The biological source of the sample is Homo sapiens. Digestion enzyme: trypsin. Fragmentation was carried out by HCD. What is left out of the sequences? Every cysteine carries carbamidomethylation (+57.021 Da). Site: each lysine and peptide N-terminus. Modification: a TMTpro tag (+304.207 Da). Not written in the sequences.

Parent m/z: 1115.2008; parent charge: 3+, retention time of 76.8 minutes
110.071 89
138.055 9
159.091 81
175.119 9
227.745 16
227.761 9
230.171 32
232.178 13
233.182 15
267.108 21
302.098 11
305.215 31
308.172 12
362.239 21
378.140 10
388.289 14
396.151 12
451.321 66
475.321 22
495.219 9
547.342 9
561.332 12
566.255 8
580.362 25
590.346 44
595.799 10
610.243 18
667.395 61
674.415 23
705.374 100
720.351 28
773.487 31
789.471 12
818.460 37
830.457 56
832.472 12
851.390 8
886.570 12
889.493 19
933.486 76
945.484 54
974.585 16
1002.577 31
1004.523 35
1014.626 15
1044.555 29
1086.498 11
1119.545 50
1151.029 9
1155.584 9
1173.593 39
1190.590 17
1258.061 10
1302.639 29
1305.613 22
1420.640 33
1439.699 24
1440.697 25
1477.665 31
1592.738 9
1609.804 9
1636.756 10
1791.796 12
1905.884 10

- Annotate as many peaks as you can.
  451.321 (y1 +K), 580.362 (y2 +E), 667.395 (y3 +S), 830.457 (y4 +Y), 945.484 (y5 +D), 1044.555 (y6 +V), 1173.593 (y7 +E), 1302.639 (y8 +E), 1439.699 (y9 +H), 720.351 (y9(2+)), 1609.804 (y11 +GL), 362.239 (b1 +G), 475.321 (b2 +L), 590.346 (b3 +D), 705.374 (b4 +D), 818.460 (b5 +L), 933.486 (b6 +D), 1004.523 (b7 +A), 1119.545 (b8 +D), 1190.590 (b9 +A), 1305.613 (b10 +D), 1420.640 (b11 +D), 1477.665 (b12 +G), 1791.796 (b15 +WAG), 1155.584 (y7-H2O), 267.108 (int. HE), 302.098 (int. DAD), 308.172 (int. GLH), 378.140 (int. HEE-H2O), 396.151 (int. HEE), 495.219 (int. HEEV), 110.071 (H immonium), 159.091 (W immonium), 305.215 (cleaved tag), 1440.697 (y9+i)

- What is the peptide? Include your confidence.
  GLDDLDADADDGWAGLHEEVDYSEK
Reliability: very strong

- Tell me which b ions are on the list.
  b1, b2, b3, b4, b5, b6, b7, b8, b9, b10, b11, b12 and b15.

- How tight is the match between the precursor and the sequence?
  Error +4.3 ppm vs. calculated m/z 1115.1960.